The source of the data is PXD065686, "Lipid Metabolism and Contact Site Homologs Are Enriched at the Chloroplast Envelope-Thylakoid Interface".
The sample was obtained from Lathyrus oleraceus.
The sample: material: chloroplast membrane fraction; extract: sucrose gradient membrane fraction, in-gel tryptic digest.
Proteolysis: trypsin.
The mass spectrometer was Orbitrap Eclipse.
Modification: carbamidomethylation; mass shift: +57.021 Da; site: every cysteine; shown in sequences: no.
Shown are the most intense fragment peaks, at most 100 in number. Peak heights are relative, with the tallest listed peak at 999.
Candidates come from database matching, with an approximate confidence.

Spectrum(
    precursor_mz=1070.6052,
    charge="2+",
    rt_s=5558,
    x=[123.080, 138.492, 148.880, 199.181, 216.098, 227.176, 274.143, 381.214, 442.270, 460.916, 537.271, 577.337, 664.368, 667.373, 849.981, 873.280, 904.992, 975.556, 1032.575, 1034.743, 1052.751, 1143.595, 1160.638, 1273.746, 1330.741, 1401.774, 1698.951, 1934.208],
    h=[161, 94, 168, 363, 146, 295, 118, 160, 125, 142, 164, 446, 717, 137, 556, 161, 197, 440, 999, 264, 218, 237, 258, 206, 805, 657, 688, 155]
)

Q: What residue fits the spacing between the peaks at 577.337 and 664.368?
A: Here the gap is 87.031, a match for serine (S) with its residue mass of 87.032.

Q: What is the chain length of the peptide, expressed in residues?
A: Residue count: 21.

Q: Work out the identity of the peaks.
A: y3 381.214; y5 577.337; y6 664.368; y9 975.556; y10 1032.575; y11 1160.638; y13 1330.741; y14 1401.774; y17 1698.951; y17²⁺ 849.981; b2 227.176; b4 442.270; a2 199.181; int(SQ) 216.098

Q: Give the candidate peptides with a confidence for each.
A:
  ILSQPSLAGLQGPTISPVFSK | 99%